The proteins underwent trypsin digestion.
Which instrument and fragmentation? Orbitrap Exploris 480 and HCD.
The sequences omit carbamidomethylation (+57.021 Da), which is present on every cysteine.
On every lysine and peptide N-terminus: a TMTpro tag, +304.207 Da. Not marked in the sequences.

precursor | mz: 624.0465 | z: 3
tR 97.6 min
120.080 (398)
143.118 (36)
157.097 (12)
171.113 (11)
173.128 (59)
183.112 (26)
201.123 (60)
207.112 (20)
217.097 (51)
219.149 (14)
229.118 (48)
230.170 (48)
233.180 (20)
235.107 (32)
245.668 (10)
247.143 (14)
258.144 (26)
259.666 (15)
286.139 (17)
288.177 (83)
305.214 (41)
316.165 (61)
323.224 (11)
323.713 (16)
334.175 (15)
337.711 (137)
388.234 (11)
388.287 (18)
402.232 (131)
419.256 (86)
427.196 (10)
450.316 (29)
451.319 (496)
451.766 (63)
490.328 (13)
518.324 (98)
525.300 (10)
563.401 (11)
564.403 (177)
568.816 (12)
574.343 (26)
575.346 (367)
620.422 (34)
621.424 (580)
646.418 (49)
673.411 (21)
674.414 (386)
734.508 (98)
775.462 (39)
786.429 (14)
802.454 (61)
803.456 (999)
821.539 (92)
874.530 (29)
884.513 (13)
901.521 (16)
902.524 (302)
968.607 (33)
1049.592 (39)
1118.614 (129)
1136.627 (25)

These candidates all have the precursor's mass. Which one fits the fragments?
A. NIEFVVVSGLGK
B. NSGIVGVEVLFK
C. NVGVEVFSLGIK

C - NVGVEVFSLGIK. In terms of matched b and y ions, the counts are 3 for A, 3 for B and 14 for C.

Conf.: 0.99
Fragment ions:
y1 +K 451.319
y2 +I 564.403
y3 +G 621.424
y4 +L 734.508
y5 +S 821.539
y6 +F 968.607
b1 +N 419.256
b2 +V 518.324
b3 +G 575.346
b4 +V 674.414
b5 +E 803.456
b6 +V 902.524
b7 +F 1049.592
b8 +S 1136.627
b5-NH3 786.429
b6-H2O 884.513
b8-H2O 1118.614
a2 490.328
a4 646.418
a5 775.462
a6 874.530
int. LG-CO 143.118
int. VG 157.097
int. LG 171.113
int. SL-CO 173.128
int. SL-H2O 183.112
int. SL 201.123
int. FS-CO 207.112
int. FS-H2O 217.097
int. VF-CO 219.149
int. VE 229.118
int. FS 235.107
int. VF 247.143
int. SLG 258.144
int. GVE 286.139
int. VFS-H2O 316.165
int. VFS 334.175
F immonium 120.080
tag ion 305.214